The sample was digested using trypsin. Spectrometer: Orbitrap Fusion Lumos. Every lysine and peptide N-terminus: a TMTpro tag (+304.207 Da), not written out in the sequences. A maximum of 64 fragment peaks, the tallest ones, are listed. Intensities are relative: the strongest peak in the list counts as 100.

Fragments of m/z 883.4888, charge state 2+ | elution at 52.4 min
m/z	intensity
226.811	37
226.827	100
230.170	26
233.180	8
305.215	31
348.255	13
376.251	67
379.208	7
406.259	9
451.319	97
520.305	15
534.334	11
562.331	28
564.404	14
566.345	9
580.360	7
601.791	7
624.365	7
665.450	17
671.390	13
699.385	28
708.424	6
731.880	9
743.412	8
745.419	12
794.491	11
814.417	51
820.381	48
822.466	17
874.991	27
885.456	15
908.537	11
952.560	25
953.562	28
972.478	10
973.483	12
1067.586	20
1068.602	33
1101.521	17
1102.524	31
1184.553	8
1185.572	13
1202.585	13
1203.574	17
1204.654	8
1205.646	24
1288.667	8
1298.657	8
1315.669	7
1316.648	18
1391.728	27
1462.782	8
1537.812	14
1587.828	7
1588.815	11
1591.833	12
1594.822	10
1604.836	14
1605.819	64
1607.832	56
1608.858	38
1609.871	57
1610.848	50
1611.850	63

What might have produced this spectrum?
AWHDASETIK (confident, 99%)

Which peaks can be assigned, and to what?
451.319 = y1, 564.404 = y2, 665.450 = y3, 794.491 = y4, 952.560 = y6, 1067.586 = y7, 1204.654 = y8, 376.251 = b1, 562.331 = b2, 699.385 = b3, 814.417 = b4, 885.456 = b5, 972.478 = b6, 1101.521 = b7, 1202.585 = b8, 601.791 = b8^2, 1315.669 = b9, 1184.553 = b8-H2O, 348.255 = a1, 534.334 = a2, 671.390 = a3, 305.215 = whole tag, 953.562 = y6+i, 973.483 = b6+i

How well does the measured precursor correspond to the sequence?
Taking 883.4901 as the calculated m/z, the error equals -1.4 ppm.